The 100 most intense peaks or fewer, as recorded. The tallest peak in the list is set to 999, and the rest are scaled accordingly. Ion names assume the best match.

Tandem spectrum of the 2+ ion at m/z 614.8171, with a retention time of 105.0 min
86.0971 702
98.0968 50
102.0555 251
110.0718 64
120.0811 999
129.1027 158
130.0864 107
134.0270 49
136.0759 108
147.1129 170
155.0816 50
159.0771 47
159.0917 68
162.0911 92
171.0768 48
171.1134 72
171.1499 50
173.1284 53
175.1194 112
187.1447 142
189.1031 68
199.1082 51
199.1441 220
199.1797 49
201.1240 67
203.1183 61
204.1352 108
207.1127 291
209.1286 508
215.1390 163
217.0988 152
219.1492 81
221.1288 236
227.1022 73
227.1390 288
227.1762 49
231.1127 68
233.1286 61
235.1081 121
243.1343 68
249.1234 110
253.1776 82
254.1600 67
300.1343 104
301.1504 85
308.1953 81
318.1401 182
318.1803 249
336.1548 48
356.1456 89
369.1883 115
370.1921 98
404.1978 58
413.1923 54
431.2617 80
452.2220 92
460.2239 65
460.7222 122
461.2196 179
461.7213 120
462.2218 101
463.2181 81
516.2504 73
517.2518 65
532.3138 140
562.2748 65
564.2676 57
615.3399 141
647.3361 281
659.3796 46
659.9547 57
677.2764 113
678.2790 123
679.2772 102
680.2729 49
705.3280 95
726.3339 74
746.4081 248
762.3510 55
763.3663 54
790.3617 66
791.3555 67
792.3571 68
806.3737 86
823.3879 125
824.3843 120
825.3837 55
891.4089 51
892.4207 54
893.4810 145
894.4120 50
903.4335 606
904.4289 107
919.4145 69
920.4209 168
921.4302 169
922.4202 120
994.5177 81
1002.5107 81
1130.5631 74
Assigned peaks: 147.1129 (y1 +K) | 204.1352 (y2 +G) | 318.1803 (y3 +N) | 431.2617 (y4 +L) | 532.3138 (y5 +T) | 647.3361 (y6 +D) | 746.4081 (y7 +V) | 893.4810 (y8 +F) | 994.5177 (y9 +T) | 235.1081 (b2 +FS) | 336.1548 (b3 +T) | 129.1027 (y1-H2O) | 130.0864 (y1-NH3) | 301.1504 (y3-NH3) | 217.0988 (b2-H2O) | 318.1401 (b3-H2O) | 207.1127 (a2) | 463.2181 (internal-TFVD) | 86.0971 (imm L/I) | 120.0811 (imm F)
Suggested sequence: FSTFVDTLNGK
Reliability: 0.99
Modified residues: none | Elemental formula: C56H85N13O18 | Theoretical neutral mass: 1227.6136 Da | Precursor mass error: +5.0 ppm | Intensity explained: 35%

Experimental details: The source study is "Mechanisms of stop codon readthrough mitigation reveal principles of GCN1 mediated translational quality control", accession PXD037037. Species listed for the study: Caenorhabditis elegans and Homo sapiens. Protein digestion was performed with trypsin. MS instrument: Q Exactive HF | fragmentation: HCD.